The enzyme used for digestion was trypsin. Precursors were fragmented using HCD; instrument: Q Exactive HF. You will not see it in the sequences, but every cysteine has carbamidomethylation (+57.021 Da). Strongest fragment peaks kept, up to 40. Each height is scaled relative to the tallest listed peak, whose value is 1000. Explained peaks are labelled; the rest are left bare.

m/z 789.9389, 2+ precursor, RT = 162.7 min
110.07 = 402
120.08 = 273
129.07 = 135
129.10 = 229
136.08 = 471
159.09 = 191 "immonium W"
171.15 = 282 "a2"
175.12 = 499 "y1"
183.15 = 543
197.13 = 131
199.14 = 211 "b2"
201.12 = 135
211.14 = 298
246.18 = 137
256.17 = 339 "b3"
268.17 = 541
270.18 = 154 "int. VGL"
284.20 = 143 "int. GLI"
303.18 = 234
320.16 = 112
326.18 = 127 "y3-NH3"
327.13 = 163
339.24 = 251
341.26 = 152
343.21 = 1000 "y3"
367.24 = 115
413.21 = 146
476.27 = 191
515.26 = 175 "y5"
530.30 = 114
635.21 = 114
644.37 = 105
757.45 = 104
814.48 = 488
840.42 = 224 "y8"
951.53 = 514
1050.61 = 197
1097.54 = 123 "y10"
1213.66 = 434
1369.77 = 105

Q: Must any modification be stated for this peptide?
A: None.

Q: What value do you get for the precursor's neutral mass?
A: 1577.863 Da, where the mass equals 2 times (m/z − 1.00728).

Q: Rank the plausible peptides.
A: VVGLIAWPLDGDPAR - 0.99

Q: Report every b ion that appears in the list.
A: b2 and b3.

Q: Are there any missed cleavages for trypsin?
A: Missed sites: 0.